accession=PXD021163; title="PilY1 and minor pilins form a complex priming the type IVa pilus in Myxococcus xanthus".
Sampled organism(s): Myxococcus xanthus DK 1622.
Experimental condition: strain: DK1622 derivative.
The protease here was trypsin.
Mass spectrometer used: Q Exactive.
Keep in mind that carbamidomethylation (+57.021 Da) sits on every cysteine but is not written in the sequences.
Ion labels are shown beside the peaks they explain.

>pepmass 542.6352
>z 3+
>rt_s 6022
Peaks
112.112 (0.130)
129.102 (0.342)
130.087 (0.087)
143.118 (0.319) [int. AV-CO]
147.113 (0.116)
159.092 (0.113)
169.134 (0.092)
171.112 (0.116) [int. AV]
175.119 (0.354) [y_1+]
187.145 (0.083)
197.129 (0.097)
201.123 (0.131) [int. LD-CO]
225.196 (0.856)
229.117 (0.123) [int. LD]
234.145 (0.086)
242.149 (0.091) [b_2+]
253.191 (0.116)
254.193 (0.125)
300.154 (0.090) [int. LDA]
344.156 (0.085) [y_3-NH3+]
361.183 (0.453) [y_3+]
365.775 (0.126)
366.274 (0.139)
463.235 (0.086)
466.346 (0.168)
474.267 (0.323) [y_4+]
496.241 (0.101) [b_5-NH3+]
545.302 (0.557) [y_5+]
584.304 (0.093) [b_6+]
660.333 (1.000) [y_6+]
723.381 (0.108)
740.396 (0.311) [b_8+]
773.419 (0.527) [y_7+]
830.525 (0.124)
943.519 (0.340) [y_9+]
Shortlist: {"QLVGDAVGLLDALGER": "99%"}
PTMs: none
Chemical formula: C70H120N20O24
Precursor error: +3.3 ppm
Cleavages seen: 10 of 15
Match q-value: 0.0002
Protein's organism: Myxococcus xanthus
Order taken from the database: Q1-L2, V3-A6, G14-E15